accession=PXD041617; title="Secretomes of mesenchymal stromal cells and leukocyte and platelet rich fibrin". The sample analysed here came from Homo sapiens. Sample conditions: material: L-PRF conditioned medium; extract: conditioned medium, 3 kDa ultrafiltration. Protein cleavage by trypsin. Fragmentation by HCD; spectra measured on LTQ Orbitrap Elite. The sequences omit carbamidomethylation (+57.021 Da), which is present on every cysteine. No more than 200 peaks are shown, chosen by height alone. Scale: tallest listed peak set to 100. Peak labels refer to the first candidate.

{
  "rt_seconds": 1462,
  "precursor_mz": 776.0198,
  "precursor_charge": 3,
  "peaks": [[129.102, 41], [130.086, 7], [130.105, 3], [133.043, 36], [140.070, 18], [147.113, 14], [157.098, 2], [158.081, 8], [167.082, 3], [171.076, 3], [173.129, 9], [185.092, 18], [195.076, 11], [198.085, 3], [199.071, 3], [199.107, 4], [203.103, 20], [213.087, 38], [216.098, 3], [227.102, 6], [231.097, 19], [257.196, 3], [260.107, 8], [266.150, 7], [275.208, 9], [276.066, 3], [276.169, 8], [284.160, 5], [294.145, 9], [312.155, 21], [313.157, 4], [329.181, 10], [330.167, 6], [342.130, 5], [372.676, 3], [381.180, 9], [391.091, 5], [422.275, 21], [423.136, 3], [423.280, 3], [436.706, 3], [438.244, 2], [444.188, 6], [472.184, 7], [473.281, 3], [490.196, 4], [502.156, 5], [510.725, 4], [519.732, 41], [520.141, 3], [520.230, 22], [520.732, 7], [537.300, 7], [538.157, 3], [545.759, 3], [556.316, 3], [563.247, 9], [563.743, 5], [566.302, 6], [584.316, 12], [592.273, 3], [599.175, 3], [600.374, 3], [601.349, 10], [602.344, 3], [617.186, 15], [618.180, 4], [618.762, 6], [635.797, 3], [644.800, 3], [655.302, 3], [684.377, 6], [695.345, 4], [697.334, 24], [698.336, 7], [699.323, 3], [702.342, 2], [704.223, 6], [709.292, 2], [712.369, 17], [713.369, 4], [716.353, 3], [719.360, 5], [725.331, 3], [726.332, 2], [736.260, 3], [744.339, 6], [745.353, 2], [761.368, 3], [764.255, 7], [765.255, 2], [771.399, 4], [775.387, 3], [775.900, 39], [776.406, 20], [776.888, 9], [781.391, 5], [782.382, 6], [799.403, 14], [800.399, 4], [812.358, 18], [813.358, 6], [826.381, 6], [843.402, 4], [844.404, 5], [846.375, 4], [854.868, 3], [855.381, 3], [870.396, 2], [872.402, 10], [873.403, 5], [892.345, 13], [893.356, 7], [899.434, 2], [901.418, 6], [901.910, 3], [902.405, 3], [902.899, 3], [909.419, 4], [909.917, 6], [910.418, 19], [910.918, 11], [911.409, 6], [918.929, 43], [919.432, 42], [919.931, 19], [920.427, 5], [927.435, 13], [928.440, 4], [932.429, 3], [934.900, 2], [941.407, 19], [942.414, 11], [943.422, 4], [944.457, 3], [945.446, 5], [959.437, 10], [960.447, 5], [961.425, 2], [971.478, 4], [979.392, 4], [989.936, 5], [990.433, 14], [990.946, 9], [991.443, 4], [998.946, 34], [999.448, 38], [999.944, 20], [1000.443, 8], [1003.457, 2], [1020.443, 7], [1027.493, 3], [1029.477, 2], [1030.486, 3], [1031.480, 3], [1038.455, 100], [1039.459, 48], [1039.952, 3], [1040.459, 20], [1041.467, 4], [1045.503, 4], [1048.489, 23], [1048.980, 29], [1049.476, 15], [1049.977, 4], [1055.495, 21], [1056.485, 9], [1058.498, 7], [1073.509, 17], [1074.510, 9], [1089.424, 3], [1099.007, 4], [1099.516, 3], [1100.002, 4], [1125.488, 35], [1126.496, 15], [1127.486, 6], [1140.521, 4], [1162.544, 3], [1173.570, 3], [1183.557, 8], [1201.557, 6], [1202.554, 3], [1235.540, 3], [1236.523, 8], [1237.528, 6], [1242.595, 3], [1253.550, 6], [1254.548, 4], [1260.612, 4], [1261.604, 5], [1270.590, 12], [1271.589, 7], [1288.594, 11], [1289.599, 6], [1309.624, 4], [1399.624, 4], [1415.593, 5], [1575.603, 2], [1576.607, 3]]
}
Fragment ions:
* 147.113 = y1
* 275.208 = y2
* 422.275 = y3
* 537.300 = y4
* 697.334 = y5
* 812.358 = y6
* 941.407 = y7
* 1038.455 = y8
* 519.732 = y8++
* 1125.488 = y9
* 563.247 = y9++
* 1253.550 = y10
* 870.396 = y14++
* 918.929 = y15++
* 998.946 = y16++
* 1048.489 = y17++
* 699.323 = y17+++
* 1099.007 = y18++
* 231.097 = b2
* 330.167 = b3
* 490.196 = b4
* 844.404 = b7
* 945.446 = b8
* 1073.509 = b9
* 1201.557 = b10
* 1288.594 = b11
* 644.800 = b11++
* 129.102 = y1-H2O
* 130.086 = y1-NH3
* 257.196 = y2-H2O
* 1020.443 = y8-H2O
* 510.725 = y8-H2O++
* 1235.540 = y10-H2O
* 1236.523 = y10-NH3
* 618.762 = y10-NH3++
* 909.917 = y15-H2O++
* 910.418 = y15-NH3++
* 989.936 = y16-H2O++
* 990.433 = y16-NH3++
* 213.087 = b2-H2O
* 312.155 = b3-H2O
* 472.184 = b4-H2O
* 826.381 = b7-H2O
* 927.435 = b8-H2O
* 1055.495 = b9-H2O
* 1056.485 = b9-NH3
* 1183.557 = b10-H2O
* 592.273 = b10-H2O++
* 1270.590 = b11-H2O
* 635.797 = b11-H2O++
* 203.103 = a2
* 1045.503 = a9
* 1173.570 = a10
* 157.098 = internal SP-CO
* 167.082 = internal SP-H2O
* 185.092 = internal SP
* 198.085 = internal QS-H2O
* 199.107 = internal PE-CO
* 216.098 = internal QS
* 227.102 = internal PE
* 260.107 = internal VC
* 276.066 = internal DC
* 276.169 = internal FK
* 342.130 = internal PED
* 391.091 = internal DCD
* 423.136 = internal CDF
* 502.156 = internal PEDC
* 538.157 = internal DCDF
* 584.316 = internal PRTTQ
* 617.186 = internal PEDCD
* 712.369 = internal PRTTQQ
* 764.255 = internal PEDCDF
* 133.043 = C(cam) immonium
* 130.105 = y1-H2O 13C
* 313.157 = b3-H2O 13C
* 423.280 = y3 13C
* 520.230 = y8++ 13C
* 520.732 = y8++ 13C2
* 563.743 = y9++ 13C
* 698.336 = y5 13C
* 713.369 = internal PRTTQQ 13C
* 765.255 = internal PEDCDF 13C
* 813.358 = y6 13C
* 910.918 = y15-NH3++ 13C
* 919.432 = y15++ 13C
* 919.931 = y15++ 13C2
* 920.427 = y15++ 13C3
* 928.440 = b8-H2O 13C
* 942.414 = y7 13C
* 943.422 = y7 13C2
* 999.448 = y16++ 13C
* 999.944 = y16++ 13C2
* 1000.443 = y16++ 13C3
* 1039.459 = y8 13C
* 1040.459 = y8 13C2
* 1041.467 = y8 13C3
* 1074.510 = b9 13C
* 1099.516 = y18++ 13C
* 1126.496 = y9 13C
* 1202.554 = b10 13C
* 1237.528 = y10-NH3 13C
* 1254.548 = y10 13C
* 1271.589 = b11-H2O 13C
* 1289.599 = b11 13C
Suggested sequence: ETVCPRTTQQSPEDCDFKK - almost certain
PTMs: only the fixed ones | Elemental formula: C95H152N28O36S2 | Calculated monoisotopic mass: 2325.0365 Da | Error: +0.4 ppm | Taxon: Homo sapiens | Precursor neutral mass: 2325.038 Da